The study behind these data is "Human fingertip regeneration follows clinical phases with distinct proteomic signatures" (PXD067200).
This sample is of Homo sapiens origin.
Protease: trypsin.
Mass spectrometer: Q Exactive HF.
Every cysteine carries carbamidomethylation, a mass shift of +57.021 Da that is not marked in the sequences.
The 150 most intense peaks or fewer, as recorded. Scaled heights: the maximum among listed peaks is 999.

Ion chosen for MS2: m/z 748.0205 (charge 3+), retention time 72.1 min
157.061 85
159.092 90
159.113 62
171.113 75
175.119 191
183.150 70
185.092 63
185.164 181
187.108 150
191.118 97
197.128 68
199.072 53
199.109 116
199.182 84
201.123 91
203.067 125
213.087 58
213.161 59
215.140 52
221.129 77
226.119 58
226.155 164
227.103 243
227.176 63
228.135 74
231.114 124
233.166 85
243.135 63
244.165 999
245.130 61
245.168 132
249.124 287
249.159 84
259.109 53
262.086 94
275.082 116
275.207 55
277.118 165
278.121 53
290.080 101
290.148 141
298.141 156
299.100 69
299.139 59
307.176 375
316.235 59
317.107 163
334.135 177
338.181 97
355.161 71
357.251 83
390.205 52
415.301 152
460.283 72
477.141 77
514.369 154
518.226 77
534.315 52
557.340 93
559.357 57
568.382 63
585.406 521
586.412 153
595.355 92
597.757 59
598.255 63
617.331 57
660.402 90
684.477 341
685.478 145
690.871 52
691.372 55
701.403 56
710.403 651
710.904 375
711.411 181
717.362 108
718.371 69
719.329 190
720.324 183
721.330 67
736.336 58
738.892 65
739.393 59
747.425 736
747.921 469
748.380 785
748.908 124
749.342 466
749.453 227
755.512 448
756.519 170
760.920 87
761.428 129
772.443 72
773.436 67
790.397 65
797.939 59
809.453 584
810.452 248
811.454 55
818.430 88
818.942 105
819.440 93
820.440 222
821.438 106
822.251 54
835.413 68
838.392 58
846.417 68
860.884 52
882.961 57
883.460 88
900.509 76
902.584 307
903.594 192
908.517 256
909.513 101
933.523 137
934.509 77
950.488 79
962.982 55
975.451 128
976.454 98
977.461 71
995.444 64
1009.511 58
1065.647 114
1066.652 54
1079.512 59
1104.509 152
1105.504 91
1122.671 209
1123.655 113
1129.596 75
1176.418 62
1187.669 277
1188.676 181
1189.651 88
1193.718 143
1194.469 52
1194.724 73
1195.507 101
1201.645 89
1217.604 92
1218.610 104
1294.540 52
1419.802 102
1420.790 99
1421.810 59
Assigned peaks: {"317.107": "b3", "761.428": "y14 2+", "203.067": "b2", "1123.655": "y10", "818.942": "y15 2+", "819.440": "y15 2+ isotope", "883.460": "y16 2+", "477.141": "b4", "299.100": "b3-H2O", "1176.418": "b11", "822.251": "b7"}
Sequence: SDNCEDTPEAGYFAIAVVKK[Formyl]
Confidence: very low, 25%
Next best: something unlisted - medium, 75%
Neutral mass: 2241.040 Da